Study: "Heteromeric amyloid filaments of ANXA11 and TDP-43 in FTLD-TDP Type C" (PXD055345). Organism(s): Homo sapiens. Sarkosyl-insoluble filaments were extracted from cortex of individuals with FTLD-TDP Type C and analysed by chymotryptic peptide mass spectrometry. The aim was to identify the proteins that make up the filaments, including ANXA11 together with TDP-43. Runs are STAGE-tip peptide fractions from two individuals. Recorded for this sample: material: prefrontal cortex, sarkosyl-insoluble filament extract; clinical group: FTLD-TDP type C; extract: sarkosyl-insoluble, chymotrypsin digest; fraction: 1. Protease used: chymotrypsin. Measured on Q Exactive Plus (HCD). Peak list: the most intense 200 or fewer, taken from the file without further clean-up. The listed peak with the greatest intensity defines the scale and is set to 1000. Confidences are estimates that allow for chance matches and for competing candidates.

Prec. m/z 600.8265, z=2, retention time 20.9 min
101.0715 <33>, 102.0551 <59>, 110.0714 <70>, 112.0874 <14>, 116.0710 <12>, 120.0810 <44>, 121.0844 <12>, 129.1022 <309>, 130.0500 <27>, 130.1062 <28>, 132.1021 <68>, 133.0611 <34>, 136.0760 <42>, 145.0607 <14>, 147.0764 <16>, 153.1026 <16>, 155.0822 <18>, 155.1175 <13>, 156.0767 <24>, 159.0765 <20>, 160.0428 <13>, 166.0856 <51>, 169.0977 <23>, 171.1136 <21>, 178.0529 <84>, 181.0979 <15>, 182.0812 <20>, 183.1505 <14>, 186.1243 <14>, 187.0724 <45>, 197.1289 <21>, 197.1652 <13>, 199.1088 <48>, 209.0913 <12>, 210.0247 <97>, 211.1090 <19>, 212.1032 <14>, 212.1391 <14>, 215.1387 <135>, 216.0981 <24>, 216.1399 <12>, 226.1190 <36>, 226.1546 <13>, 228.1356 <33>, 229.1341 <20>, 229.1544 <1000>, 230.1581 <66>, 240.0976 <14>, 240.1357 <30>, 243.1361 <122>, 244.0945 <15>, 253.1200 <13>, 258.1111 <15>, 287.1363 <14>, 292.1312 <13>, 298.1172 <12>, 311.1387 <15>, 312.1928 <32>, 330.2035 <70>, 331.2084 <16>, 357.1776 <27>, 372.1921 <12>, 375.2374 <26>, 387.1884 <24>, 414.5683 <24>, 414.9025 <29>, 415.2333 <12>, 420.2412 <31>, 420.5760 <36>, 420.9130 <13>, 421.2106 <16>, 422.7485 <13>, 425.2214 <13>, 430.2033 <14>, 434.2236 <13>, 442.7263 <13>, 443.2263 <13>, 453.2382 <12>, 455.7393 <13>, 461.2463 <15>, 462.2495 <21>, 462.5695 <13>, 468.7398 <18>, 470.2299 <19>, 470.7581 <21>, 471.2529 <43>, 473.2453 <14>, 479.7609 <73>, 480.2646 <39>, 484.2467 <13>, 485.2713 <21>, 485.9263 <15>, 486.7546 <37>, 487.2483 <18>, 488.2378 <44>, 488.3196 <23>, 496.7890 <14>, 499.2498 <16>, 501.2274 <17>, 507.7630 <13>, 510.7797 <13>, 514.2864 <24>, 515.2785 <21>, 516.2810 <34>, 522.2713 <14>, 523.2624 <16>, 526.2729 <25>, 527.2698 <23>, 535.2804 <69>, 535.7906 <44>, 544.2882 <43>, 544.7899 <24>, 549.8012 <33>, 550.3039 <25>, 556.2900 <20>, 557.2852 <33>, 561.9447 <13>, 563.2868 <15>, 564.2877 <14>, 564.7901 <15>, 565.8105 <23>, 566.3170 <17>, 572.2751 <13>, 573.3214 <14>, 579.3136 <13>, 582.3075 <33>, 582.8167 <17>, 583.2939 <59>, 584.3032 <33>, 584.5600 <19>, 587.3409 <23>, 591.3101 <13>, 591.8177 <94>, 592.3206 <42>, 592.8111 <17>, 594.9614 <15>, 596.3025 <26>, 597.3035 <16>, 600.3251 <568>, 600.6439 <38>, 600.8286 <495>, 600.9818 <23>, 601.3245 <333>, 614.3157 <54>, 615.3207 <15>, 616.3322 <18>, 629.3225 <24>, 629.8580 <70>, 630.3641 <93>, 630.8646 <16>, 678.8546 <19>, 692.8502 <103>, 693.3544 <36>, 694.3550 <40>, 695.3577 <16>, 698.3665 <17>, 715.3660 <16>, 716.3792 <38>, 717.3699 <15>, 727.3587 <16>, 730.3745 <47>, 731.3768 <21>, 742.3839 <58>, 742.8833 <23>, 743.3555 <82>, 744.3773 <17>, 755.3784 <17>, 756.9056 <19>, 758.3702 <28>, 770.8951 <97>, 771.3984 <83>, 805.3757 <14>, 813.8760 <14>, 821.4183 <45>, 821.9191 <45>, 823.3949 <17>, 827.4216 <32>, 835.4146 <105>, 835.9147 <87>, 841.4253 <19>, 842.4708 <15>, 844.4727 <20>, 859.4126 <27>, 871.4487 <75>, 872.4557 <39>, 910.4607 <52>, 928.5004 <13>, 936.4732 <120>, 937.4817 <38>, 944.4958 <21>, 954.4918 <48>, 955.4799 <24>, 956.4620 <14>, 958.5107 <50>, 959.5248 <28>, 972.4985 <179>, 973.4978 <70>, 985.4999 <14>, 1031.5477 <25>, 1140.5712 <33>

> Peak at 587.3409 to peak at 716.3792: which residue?
The observed gap, 129.0383, agrees with the residue mass of glutamate (E), 129.0426.

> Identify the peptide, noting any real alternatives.
IENKEEKTPL (prob. 0.99)

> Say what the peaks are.
132.1021: y1
229.1544: y2
330.2035: y3
587.3409: y5
716.3792: y6
844.4727: y7
422.7485: y7^2
958.5107: y8
479.7609: y8^2
544.2882: y9^2
243.1361: b2
357.1776: b3
485.2713: b4
614.3157: b5
743.3555: b6
871.4487: b7
972.4985: b8
486.7546: b8^2
535.2804: b9^2
312.1928: y3-H2O
698.3665: y6-H2O
470.7581: y8-H2O^2
471.2529: y8-NH3^2
596.3025: b5-H2O
954.4918: b8-H2O
955.4799: b8-NH3
526.2729: b9-H2O^2
215.1387: a2
715.3660: a6
591.8177: precursor-H2O^2
600.8286: precursor^2
171.1136: int(TP-CO)
181.0979: int(TP-H2O)
199.1088: int(TP)
216.0981: int(EN-CO)
244.0945: int(EN)
387.1884: int(KEE)
488.2378: int(EEKT)
501.2274: int(ENKE)
515.2785: int(KEEK)
102.0551: imm. E
216.1399: a2 M+1
230.1581: y2 M+1
331.2084: y3 M+1
480.2646: y8^2 M+1
544.7899: y9^2 M+1
592.3206: precursor-H2O^2 M+1
597.3035: b5-H2O M+1
601.3245: precursor^2 M+1
615.3207: b5 M+1
872.4557: b7 M+1
973.4978: b8 M+1

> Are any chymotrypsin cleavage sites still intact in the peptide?
No, none.